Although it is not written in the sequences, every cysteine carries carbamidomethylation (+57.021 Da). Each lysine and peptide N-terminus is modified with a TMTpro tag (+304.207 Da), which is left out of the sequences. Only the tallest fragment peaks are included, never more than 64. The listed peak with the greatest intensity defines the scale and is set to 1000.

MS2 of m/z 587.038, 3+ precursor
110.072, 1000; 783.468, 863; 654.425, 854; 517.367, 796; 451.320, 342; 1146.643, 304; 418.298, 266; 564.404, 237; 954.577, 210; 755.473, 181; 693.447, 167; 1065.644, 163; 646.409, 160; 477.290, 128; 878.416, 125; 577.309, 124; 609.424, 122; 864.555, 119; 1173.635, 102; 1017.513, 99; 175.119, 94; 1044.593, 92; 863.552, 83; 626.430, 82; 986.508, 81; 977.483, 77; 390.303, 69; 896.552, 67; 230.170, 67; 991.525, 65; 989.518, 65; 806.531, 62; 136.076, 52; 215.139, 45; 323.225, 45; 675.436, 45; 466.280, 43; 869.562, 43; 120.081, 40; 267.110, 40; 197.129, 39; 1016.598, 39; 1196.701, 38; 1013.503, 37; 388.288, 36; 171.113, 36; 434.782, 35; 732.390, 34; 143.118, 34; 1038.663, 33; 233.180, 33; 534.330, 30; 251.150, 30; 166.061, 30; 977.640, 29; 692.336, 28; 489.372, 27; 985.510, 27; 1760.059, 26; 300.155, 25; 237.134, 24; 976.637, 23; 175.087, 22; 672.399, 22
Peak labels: 451.320 -> y1 +K; 564.404 -> y2 +L; 693.447 -> y3 +E; 806.531 -> y4 +L; 863.552 -> y5 +G; 976.637 -> y6 +I; 418.298 -> b1 +I; 517.367 -> b2 +V; 654.425 -> b3 +H; 783.468 -> b4 +E; 896.552 -> b5 +I; 477.290 -> b6^2 +G; 675.436 -> y3-18; 390.303 -> a1; 489.372 -> a2; 626.430 -> a3; 755.473 -> a4; 143.118 -> int(IG-28); 171.113 -> int(IG); 237.134 -> int(VH); 267.110 -> int(HE); 300.155 -> int(EIG); 110.072 -> H immonium
Shortlist:
- IVHEIGLELK, secure, 99%
Modified residues: only the fixed ones | Molecular formula: C69[13C]14H141N15[15N]4O21 | Intensity explained: 65% | From protein: Mitochondrial mRNA pseudouridine synthase TRUB2 isoform X1 (TRUB2, A0A9F2R2B0) | Location: 224-233 | Organism: Python bivittatus | Neutral mass: 1758.092 Da

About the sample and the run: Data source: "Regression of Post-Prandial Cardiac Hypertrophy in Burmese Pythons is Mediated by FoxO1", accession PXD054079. The sample under study is from Python bivittatus. The sample: material: heart ventricle tissue; mixed: pooled feeding timepoints (TMT multiplex). Proteolytic enzyme: trypsin. For these measurements the instrument was Q Exactive HF-X. The peak lists were processed by MaxQuant, which moves fragments of known charge to their 1+ m/z.